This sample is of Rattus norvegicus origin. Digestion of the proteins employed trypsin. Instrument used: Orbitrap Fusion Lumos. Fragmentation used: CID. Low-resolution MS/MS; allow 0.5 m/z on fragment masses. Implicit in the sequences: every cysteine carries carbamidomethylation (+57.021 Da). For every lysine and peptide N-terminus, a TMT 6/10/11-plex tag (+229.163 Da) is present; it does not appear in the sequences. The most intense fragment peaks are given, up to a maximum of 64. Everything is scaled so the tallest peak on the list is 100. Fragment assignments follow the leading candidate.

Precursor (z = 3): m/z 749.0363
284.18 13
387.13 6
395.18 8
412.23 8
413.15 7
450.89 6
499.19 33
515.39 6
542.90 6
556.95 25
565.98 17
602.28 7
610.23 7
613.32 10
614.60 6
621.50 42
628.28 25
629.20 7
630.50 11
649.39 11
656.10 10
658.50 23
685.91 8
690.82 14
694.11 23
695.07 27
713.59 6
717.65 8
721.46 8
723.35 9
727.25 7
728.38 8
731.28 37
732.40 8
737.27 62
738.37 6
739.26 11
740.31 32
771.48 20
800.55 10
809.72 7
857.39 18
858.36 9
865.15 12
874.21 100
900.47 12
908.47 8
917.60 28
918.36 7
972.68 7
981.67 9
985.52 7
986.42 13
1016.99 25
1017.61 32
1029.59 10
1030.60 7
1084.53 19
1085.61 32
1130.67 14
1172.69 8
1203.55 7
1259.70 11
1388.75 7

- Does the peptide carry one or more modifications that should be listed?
  None to report.

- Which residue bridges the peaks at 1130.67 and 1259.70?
  The two peaks differ by 129.03; this matches glutamate (E), residue mass 129.04.

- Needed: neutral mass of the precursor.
  Subtract 1.00728 from the m/z and multiply the result by 3: 2244.087 Da.

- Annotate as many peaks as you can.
  284.18: y3 +AGH, 412.23: y4 +Q, 499.19: y5 +S, 628.28: y6 +E, 857.39: y8 +TQ, 986.42: y9 +E, 658.50: b4, 771.48: b5 +I, 900.47: b6 +E, 450.89: b6 2+, 1029.59: b7 +E, 515.39: b7 2+, 1130.67: b8 +T, 565.98: b8 2+, 1259.70: b9 +E, 630.50: b9 2+, 1388.75: b10 +E, 695.07: b10 2+, 809.72: b12 2+ +TQ, 874.21: b13 2+ +E, 917.60: b14 2+ +S, 981.67: b15 2+ +Q, 1016.99: b16 2+ +A, 395.18: y4-NH3, 610.23: y6-H2O, 739.26: y7-NH3, 621.50: b9-H2O 2+, 685.91: b10-H2O 2+, 800.55: b12-H2O 2+, 865.15: b13-H2O 2+, 908.47: b14-H2O 2+, 972.68: b15-H2O 2+, 629.20: y6 isotope, 858.36: y8 isotope, 1030.60: b7 isotope

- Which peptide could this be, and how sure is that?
  LTTIIEETEETQESQAGH
Confidence: secure, 99%

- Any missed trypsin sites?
  Count: 0.

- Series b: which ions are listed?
  b4, b5, b6, b7, b8, b9, b10, b12, b13, b14, b15 and b16.

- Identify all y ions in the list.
  y3, y4, y5, y6, y8 and y9.